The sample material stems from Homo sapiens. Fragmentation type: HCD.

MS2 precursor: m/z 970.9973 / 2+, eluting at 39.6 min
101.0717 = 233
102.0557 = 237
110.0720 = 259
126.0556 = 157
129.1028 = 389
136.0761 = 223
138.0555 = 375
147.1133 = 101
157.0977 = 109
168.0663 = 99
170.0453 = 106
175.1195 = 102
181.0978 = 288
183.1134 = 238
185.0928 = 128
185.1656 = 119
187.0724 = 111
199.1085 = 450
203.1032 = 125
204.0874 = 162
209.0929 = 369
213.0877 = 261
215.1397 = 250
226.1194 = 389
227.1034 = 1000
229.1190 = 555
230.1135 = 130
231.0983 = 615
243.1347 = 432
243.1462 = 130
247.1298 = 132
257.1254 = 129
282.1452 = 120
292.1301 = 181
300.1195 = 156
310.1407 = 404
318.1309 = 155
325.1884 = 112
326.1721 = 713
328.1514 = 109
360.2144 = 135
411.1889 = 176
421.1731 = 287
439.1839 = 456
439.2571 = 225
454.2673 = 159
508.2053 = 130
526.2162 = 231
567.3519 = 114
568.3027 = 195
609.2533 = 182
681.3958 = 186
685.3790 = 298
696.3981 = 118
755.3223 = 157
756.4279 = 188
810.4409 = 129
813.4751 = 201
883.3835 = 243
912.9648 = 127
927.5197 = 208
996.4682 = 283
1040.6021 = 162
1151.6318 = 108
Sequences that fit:
- EPTESTQQLNKPEVLEV - confident, 99%
Mods: none
Calculated monoisotopic mass: 1939.9739 Da
Error: +3.2 ppm
Protein: Angiotensinogen (AGT, P01019)
Position in protein: 429-445
Order taken from the database: E1-P2, E4-Q8, P12-V14, E16-V17
Fragment ions: 227.1034 b2, 326.1721 internal-PEV, 229.1190 y2-H2O, 439.1839 b4-H2O, 199.1085 a2, 310.1407 b3-H2O, 209.0929 b2-H2O, 685.3790 y6, 996.4682 b9-H2O, 883.3835 b8-H2O, 102.0557 a1, 101.0717 immonium Q, 526.2162 b5-H2O, 439.2571 internal-PEVL, 927.5197 y8, 813.4751 y7, 568.3027 internal-PEVLE, 1040.6021 y9, 454.2673 internal-KPEV, 755.3223 b7-H2O, 300.1195 internal-TES-H2O, 318.1309 internal-TES, 360.2144 y3, 247.1298 y2, 328.1514 b3, 1151.6318 y10-NH3